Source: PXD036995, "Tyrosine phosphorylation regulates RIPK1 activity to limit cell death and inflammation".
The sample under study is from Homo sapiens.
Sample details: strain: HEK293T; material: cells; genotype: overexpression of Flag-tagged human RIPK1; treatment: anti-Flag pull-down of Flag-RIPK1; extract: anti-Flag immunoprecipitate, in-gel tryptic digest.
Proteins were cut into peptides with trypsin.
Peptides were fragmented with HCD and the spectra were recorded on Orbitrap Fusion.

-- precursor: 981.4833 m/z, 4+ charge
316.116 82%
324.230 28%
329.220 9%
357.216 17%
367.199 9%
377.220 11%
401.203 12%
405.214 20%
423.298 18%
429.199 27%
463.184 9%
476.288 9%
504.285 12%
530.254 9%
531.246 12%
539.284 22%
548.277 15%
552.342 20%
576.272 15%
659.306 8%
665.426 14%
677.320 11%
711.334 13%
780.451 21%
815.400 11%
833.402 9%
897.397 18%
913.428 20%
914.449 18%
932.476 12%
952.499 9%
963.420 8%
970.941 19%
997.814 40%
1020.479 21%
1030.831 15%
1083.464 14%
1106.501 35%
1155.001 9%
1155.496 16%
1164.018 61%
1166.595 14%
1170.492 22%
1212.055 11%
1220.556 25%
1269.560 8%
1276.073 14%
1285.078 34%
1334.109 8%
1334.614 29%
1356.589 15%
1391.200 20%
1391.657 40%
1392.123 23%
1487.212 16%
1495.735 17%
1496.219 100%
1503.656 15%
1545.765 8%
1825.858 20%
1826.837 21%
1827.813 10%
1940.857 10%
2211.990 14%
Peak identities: 316.116: b3 | 324.230: internal PIL | 357.216: internal TGVV | 367.199: y3 | 401.203: a4 | 405.214: internal FTGV | 423.298: internal VPIL | 429.199: b4 | 539.284: y5 | 548.277: a5 | 552.342: internal PILVE | 576.272: b5 | 659.306: b6-18 | 665.426: internal PILVEL | 677.320: b6 | 711.334: y7 | 815.400: b8-18 | 833.402: b8 | 897.397: y9 | 913.428: y18^2 | 932.476: b9 | 970.941: y19^2 | 997.814: y29^3 | 1020.479: y20^2 | 1030.831: y30^3 | 1083.464: y11 | 1106.501: y22^2 | 1155.001: y23-18^2 | 1155.496: y23-17^2 | 1164.018: y23^2 | 1170.492: y12 | 1212.055: y24-17^2 | 1220.556: y24^2 | 1269.560: y13 | 1276.073: y25-18^2 | 1285.078: y25^2 | 1334.614: y26^2 | 1356.589: y14 | 1487.212: y29-18^2 | 1496.219: y29^2 | 1503.656: y15 | 1545.765: y30^2 | 1825.858: y18 | 1940.857: y19 | 2211.990: y22
Proposed sequence: GEELFTGVVPILVELDGDVN(+0.98)GHKFSVSGEGEGDATYGK
How sure: 98%
Mods: deamidation on N20; Error: +6.2 ppm; Explained intensity: 78%; Bond coverage: 23 of 37; Protein: Green fluorescent protein (GFP, P42212); Location: 4-41; Species: Aequorea victoria; Neutral mass: 3921.904 Da; Order not shown by the fragments: G1-E3, G7-V8, P10-L12, G17-D18, G21-K23, G28-E29, G30-E31, G32-D33, A34-T35, Y36-K38